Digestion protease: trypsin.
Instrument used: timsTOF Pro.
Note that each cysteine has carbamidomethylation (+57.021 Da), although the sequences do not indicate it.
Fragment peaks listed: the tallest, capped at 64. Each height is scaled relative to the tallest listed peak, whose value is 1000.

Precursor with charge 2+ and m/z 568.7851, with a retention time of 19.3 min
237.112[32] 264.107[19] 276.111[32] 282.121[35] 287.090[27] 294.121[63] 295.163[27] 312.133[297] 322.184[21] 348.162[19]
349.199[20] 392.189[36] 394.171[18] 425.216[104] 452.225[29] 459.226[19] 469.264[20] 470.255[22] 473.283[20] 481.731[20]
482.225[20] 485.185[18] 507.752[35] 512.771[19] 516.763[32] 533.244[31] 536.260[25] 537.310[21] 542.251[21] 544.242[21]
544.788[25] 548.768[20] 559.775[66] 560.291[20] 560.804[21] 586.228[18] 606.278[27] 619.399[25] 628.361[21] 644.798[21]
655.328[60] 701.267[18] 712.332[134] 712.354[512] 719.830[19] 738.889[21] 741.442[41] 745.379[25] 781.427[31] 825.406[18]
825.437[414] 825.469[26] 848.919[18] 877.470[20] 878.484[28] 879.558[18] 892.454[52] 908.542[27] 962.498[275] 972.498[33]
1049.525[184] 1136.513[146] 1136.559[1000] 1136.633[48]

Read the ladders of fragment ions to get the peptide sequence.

Precursor (2+) at m/z 568.7851: neutral mass 1135.556 Da.

y ions in order from the C-terminus, measured from water plus a proton (19.018):
y2 322.184: +303.166 = possibly F + R (order not shown)
y3 469.264: +147.080 = F
y4 655.328: +186.064 = W
y5 712.354: +57.026 = G
y6 825.437: +113.083 = L/I
y7 962.498: +137.061 = H
y8 1049.525: +87.027 = S
What is left from the last y ion to MH+: 87.04 = S

The b ladder begins at 1.007 (a proton) and is read from the N-terminus:
b? 312.133: +311.126 = an open gap
b? 425.216: +113.083 = L/I

Result: SSHLGWF<gap 303.166>, incomplete where a mass is shown. Leu and Ile weigh the same, so both are written L.

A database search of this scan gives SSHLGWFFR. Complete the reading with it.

303.166 Da is FR, whose residues add up to 303.170.
The peptide's calculated mass is 1135.556 Da.

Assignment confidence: 99%
Labelled peaks:
b3-H2O	294.121
b3	312.133
y2	322.184
b4	425.216
y3-NH3	452.225
y3	469.264
b8 2+	481.731
y8-NH3 2+	516.763
precursor-H2O 2+	559.775
y4	655.328
y5	712.354
y6	825.437
y7	962.498
y8	1049.525
precursor	1136.559